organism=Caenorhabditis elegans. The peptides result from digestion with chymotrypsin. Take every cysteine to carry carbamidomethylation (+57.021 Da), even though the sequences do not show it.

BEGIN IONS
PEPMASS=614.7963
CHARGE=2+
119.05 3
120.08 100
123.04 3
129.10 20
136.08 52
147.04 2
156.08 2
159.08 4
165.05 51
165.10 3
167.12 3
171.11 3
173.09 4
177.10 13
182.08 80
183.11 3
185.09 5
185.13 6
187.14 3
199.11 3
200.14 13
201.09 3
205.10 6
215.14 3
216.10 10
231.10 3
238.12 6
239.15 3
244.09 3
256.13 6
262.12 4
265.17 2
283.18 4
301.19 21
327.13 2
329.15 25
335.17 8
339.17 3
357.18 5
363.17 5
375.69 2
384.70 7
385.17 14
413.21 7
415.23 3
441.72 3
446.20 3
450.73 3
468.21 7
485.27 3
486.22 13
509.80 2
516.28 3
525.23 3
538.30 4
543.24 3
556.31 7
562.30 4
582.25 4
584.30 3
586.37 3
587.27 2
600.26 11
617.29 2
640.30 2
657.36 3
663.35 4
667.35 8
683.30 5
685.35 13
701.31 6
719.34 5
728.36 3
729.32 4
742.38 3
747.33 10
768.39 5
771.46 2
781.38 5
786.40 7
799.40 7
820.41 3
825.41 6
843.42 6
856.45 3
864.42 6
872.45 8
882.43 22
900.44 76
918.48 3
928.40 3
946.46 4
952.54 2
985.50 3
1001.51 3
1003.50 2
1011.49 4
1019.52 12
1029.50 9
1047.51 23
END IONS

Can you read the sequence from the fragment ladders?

The precursor ion at m/z 614.7963 carries charge 2+, so its neutral mass is 1227.578 Da.

y ladder as read from the C-terminus, with water plus a proton (19.018) as the base:
y1 182.08: +163.06 = Y
y2 329.15: +147.07 = F
y ion 928.40: +599.25 = unidentified residues
The last y ion falls 300.19 short of MH+, which corresponds to unidentified residues

We read the b series from the N-terminus, starting from a proton (1.007):
b2 200.14: +199.13 = a gap that fits A + K (order open)
b3 301.19: +101.05 = T
b5 485.27: +184.08 = a gap that fits P + S (order open)
b6 556.31: +71.04 = A
b7 685.35: +129.04 = E
b8 786.40: +101.05 = T
b9 843.42: +57.02 = G
b10 900.44: +57.02 = G
b11 1047.51: +147.07 = F
From the final b ion to the whole peptide (MH+ minus water): 163.06 = Y

Putting the steps together: [199.13 Da]T[184.08 Da]AETGGFY. This is not a full sequence.

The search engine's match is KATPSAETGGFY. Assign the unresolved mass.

- KA: calculated 199.132, observed 199.13
- PS: calculated 184.085, observed 184.08
Calculated mass 1227.577 Da; observed 1227.578 Da.

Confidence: high, 99%
Peak labels: 120.08 [imm. F], 136.08 [imm. Y], 159.08 [int(SA)], 171.11 [int(TP-CO)], 173.09 [int(AT)], 177.10 [int(GF-CO)], 182.08 [y1+], 183.11 [b2-NH3+], 185.09 [int(PS)], 199.11 [int(TP)], 200.14 [b2+], 201.09 [int(AE)], 205.10 [int(GF)], 216.10 [int(TGG)], 231.10 [int(ET)], 238.12 [int(PSA-H2O)], 256.13 [int(PSA)], 262.12 [int(GGF)], 283.18 [b3-H2O+], 301.19 [b3+], 329.15 [y2+], 357.18 [int(ATPS)], 363.17 [int(TGGF)], 384.70 [b8-H2O++], 385.17 [int(PSAE)], 413.21 [b9-H2O++], 441.72 [b10-H2O++], 450.73 [b10++], 485.27 [b5+], 486.22 [int(PSAET)], 538.30 [b6-H2O+], 543.24 [int(PSAETG)], 556.31 [b6+], 657.36 [a7+], 667.35 [b7-H2O+], 685.35 [b7+], 768.39 [b8-H2O+], 786.40 [b8+], 825.41 [b9-H2O+], 843.42 [b9+], 872.45 [a10+], 882.43 [b10-H2O+], 900.44 [b10+], 928.40 [y9+], 1019.52 [a11+], 1029.50 [b11-H2O+], 1047.51 [b11+]